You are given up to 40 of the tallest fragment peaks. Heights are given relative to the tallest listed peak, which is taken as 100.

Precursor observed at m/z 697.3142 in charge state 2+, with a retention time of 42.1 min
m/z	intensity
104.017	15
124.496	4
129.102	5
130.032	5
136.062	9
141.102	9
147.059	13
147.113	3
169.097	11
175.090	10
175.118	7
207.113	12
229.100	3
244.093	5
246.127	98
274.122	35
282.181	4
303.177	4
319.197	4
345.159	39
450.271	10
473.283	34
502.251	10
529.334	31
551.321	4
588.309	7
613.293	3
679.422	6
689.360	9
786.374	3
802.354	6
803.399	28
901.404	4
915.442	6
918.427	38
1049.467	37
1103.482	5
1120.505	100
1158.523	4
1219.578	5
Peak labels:
175.12: y1 +R
303.18: y2 +Q
473.28: y4 +GL
588.31: y5 +D
689.36: y6 +T
803.40: y7 +N
918.43: y8 +D
1049.47: y9 +M
1120.51: y10 +A
1219.58: y11 +V
274.12: b2 +C(pam)V
345.16: b3 +A
786.37: y7-NH3
901.40: y8-NH3
1103.48: y10-NH3
147.06: a1
246.13: a2
What it could be: {"C(pam)VAMDNTDGLQR": "probable"}
PTMs: propionamide on C1
Mass error: +0.9 ppm
Share of listed intensity explained: 72%
Backbone bonds with an ion: 10 of 11
Species: Segatella baroniae
Neutral mass: 1392.614 Da

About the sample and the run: Derived from Segatella baroniae B14. The peptides come from proteins digested with trypsin. Spectra from Q Exactive HF, fragmentation method HCD.